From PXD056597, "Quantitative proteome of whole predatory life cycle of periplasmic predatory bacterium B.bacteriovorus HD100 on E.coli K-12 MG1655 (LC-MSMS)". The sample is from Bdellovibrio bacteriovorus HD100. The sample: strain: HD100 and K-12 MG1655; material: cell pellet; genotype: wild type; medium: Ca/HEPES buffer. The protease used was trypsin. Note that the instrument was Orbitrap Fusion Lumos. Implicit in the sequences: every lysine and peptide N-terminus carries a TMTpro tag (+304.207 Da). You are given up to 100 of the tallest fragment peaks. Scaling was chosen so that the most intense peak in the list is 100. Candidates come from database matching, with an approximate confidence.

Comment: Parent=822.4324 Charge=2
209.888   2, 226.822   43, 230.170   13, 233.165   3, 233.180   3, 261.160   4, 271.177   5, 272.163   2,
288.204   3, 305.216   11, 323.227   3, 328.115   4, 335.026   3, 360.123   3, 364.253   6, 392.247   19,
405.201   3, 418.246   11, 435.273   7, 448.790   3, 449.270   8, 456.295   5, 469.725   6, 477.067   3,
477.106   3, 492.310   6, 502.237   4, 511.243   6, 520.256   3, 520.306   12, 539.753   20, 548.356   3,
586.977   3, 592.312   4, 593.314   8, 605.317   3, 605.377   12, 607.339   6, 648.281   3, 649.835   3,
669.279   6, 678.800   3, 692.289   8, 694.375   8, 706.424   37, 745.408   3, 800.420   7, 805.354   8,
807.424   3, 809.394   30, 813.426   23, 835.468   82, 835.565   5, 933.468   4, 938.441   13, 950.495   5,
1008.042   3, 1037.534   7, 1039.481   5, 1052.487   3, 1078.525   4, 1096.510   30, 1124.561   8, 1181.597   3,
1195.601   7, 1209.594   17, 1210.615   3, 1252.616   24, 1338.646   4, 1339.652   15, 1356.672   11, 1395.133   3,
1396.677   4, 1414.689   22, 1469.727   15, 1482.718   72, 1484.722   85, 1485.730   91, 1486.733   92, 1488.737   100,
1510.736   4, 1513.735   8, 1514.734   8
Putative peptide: SGASSDETGIFLR
Confidence in the match: firm
Modified residues: only the fixed ones; Error: +0.9 ppm; Matched intensity: 37%; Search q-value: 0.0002
Fragment annotation: y2 at 288.204, y3 at 435.273, y4 at 548.356, y5 at 605.377, y6 at 706.424, y7 at 835.468, y8 at 950.495, y9 at 1037.534, y10 at 1124.561, y11 at 1195.601, y12 at 1252.616, b1 at 392.247, b2 at 449.270, b3 at 520.306, b4 at 607.339, b5 at 694.375, b6 at 809.394, b7 at 938.441, b8 at 1039.481, b9 at 1096.510, b10 at 1209.594, b11 at 1356.672, y2-NH3 at 271.177, y3-NH3 at 418.246, y8-NH3 at 933.468, b11-H2O at 1338.646, a1 at 364.253, a3 at 492.310, a10 at 1181.597, p-H2O²⁺ at 813.426, int. TGI at 272.163, whole tag at 305.216